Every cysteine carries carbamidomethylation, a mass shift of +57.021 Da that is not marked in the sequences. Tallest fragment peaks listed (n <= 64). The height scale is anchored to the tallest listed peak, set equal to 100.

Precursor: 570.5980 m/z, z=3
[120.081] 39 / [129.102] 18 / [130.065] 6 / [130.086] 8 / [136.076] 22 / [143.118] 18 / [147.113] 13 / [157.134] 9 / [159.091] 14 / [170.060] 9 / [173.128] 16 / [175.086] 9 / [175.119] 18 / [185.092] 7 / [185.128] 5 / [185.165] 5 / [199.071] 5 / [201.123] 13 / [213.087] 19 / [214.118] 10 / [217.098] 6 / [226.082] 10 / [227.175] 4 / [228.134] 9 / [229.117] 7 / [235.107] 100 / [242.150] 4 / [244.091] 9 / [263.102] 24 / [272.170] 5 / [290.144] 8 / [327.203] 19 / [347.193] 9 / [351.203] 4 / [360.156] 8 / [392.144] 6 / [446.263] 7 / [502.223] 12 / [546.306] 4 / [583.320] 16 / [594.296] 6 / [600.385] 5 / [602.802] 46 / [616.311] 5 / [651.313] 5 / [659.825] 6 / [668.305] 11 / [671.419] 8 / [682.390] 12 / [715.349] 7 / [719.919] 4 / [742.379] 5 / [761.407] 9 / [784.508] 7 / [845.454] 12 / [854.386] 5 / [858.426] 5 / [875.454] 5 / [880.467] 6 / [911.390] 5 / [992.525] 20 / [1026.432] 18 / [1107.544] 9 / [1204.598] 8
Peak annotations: immonium F (120.081), y1-H2O (129.102), y1-NH3 (130.086), immonium Y (136.076), y1 (147.113), PD-CO internal (185.092), PD internal (213.087), EN-H2O internal (226.082), a2 (235.107), EN internal (244.091), b2 (263.102), y3 (347.193), PDF internal (360.156), b3 (392.144), y4 (446.263), y5 (583.320), y10-NH3^2 (594.296), y10^2 (602.802), y11-NH3^2 (651.313), y11^2 (659.825), y6 (682.390), y12-H2O^2 (715.349), y7 (845.454), y8 (992.525), y9 (1107.544), y10 (1204.598)
Candidate peptides:
1. DFENPDFYVHVAEK (0.99)
PTMs: none
Molecular formula: C79H108N18O25
Precursor mass error: -0.7 ppm
Matched intensity: 58%
Cleavages seen: 11 of 13
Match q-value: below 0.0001
Order not fixed by the main ion series: D1-F2, A12-E13

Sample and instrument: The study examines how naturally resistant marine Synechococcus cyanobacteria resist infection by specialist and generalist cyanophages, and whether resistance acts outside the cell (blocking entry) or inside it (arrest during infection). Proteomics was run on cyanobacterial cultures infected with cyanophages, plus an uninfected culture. The proteins had been digested by trypsin. Instrument: Q Exactive; fragmentation: HCD.